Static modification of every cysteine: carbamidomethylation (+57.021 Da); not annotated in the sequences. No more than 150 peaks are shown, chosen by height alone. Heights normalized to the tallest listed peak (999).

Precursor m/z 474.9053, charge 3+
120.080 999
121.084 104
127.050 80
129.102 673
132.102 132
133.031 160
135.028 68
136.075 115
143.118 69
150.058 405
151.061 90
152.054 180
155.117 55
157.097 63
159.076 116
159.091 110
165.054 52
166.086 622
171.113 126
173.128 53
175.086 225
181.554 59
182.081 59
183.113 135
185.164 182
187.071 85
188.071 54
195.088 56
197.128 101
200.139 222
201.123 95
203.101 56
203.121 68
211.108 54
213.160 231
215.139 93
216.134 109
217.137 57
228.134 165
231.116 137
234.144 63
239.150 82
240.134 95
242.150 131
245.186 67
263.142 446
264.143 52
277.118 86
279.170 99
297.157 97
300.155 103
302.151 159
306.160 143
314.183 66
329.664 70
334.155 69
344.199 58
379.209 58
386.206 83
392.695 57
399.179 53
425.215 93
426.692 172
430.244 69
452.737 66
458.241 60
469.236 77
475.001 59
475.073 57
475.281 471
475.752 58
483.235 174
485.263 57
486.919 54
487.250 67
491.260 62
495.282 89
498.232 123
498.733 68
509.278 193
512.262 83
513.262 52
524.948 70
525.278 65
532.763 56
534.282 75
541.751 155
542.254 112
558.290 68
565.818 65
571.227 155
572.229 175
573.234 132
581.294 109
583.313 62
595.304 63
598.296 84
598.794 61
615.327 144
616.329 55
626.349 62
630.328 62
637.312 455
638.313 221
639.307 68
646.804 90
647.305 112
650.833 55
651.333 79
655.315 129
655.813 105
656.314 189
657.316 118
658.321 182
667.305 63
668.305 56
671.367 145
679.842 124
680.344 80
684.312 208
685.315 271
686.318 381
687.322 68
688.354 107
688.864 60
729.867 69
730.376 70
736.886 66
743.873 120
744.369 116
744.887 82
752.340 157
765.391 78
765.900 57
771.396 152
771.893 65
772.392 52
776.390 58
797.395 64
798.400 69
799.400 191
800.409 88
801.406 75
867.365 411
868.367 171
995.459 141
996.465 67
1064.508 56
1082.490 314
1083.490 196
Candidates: {"INLSKDDWREF": "firm"}
Elemental formula: C64H95N17O20
Mass error: +0.1 ppm
Share of listed intensity explained: 30%
Protein: Dual specificity calcium/calmodulin-dependent 3',5'-cyclic nucleotide phosphodiesterase 1C (PDE1C, Q14123)
Position in protein: 319-329
Protein's organism: Homo sapiens
Residues whose order the peaks leave open: W8-E10
Assigned peaks:
ion	m/z
y1	166.086
y4	637.312
y5	752.340
y6	867.365
y7	995.459
y7++	498.232
y8	1082.490
y8++	541.751
y9++	598.296
y10++	655.315
b2	228.134
b6	671.367
y2-H2O	277.118
y10-NH3++	646.804
b2-NH3	211.108
a2	200.139
prec-NH3+++	469.236
immonium F	120.080
immonium W	159.091
immonium F M+1	121.084
y7++ M+1	498.733
y8++ M+1	542.254
y9++ M+1	598.794
y4 M+1	638.313
y10-NH3++ M+1	647.305
y10++ M+1	655.813
y6 M+1	868.367
y7 M+1	996.465
y8 M+1	1083.490

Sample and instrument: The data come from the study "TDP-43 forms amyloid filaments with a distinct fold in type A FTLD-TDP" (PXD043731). In terms of species, the sample is from Homo sapiens. The digesting enzyme was chymotrypsin. Fragmentation: HCD; instrument: Orbitrap Eclipse.